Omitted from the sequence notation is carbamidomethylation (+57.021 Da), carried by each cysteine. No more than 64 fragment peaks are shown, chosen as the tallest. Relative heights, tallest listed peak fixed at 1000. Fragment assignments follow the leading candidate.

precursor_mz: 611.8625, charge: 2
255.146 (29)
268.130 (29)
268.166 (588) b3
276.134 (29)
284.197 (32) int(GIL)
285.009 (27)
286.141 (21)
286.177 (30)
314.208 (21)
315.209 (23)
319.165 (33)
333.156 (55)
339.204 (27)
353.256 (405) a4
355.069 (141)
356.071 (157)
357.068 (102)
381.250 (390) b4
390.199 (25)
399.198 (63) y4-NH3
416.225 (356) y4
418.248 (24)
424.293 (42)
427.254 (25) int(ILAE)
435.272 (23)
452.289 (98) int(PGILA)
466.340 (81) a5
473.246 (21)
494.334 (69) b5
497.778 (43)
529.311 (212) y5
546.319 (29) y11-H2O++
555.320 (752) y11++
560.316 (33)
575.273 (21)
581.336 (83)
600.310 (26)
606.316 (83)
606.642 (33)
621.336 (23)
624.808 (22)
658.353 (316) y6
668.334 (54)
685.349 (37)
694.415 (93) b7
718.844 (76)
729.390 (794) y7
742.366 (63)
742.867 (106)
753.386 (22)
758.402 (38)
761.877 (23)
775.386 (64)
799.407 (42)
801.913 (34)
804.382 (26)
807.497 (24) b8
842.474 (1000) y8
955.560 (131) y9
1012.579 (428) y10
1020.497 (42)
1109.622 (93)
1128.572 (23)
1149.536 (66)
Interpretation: LPGILAEIPGSR (99%)
Modified residues: none
Monoisotopic mass: 1221.7081 Da
Precursor error: +1.9 ppm
Cleavages seen: 8 of 11
From protein: Nucleoside triphosphate pyrophosphohydrolase (MXAN_4741, Q1D370)
Protein's organism: Myxococcus xanthus
Order taken from the database: P9-R12
Probably mixed in: TAILTSVEFDHADIFR/3 at m/z 612.32, with b3 286.177, y3 435.272, y5 621.336, y8 1020.497, y9 1149.536

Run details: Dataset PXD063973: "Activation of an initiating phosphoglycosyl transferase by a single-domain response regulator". The biological source of the sample is Myxococcus xanthus DK 1622. Sample details: strain: DK1622 background; material: cells. Proteins were proteolysed with trypsin. Acquisition: HCD on Orbitrap Exploris 480.